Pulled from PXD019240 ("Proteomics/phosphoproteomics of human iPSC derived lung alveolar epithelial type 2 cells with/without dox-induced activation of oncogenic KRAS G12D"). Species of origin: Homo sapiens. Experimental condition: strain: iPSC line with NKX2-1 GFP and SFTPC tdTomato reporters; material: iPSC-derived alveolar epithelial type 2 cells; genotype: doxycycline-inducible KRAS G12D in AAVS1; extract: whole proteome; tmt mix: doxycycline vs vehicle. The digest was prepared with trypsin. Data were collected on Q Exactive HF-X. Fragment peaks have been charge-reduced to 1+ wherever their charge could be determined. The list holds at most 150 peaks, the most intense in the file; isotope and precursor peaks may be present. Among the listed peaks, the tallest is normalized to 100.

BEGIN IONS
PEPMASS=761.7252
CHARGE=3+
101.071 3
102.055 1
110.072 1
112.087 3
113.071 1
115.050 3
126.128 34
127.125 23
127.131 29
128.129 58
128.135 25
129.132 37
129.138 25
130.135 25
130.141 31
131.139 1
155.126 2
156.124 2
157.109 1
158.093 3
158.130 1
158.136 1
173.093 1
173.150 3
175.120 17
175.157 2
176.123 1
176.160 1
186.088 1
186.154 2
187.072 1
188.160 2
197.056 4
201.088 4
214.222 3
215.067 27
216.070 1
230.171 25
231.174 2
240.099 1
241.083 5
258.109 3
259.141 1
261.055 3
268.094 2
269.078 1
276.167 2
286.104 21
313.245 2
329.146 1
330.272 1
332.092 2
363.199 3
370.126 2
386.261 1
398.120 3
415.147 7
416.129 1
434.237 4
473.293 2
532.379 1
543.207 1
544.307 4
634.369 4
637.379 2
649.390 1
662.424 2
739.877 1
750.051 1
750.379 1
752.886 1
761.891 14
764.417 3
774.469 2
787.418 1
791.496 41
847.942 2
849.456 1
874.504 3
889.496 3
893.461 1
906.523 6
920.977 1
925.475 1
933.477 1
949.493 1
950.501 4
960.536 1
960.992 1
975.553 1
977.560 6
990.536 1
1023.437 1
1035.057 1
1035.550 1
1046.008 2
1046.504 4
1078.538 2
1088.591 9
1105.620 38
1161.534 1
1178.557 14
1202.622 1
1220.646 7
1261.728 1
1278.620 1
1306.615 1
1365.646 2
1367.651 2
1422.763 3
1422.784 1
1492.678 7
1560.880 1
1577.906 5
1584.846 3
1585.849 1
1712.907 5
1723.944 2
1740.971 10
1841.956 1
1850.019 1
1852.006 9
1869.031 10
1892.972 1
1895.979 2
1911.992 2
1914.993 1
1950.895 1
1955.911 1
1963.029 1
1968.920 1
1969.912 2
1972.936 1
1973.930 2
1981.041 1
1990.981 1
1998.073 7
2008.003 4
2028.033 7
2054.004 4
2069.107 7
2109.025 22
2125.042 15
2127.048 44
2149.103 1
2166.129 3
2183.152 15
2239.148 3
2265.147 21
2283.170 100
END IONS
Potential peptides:
* [TMT6plex]-NAEQYK[Succinyl]DQADK[TMT6plex]ASTR | 0.65
Measured neutral mass: 2282.154 Da
Ions assigned:
m/z 175.120: y1
m/z 276.167: y2
m/z 363.199: y3
m/z 434.237: y4
m/z 791.496: y5
m/z 906.523: y6
m/z 977.560: y7
m/z 1105.620: y8
m/z 1220.646: y9
m/z 1178.557: b7
m/z 1306.615: b8
m/z 1492.678: b10
m/z 925.475: b11^2
m/z 960.992: b12^2
m/z 2008.003: b13
m/z 157.109: y1-18
m/z 158.093: y1-17
m/z 259.141: y2-17
m/z 774.469: y5-17
m/z 889.496: y6-17
m/z 960.536: y7-17
m/z 1088.591: y8-17
m/z 544.307: y8-18^2
m/z 1046.504: b6-17
m/z 1161.534: b7-17
m/z 1990.981: b13-17
m/z 1278.620: a8
m/z 2283.170: precursor
m/z 329.146: internal AEQ
m/z 101.071: imm Q
m/z 102.055: imm E
m/z 112.087: imm R-17
m/z 230.171: intact tag
m/z 126.128: reporter
m/z 127.125: reporter
m/z 127.131: reporter
m/z 128.129: reporter
m/z 128.135: reporter
m/z 129.132: reporter
m/z 129.138: reporter
m/z 130.135: reporter
m/z 130.141: reporter
m/z 131.139: reporter
m/z 176.123: y1+i
m/z 231.174: intact tag+i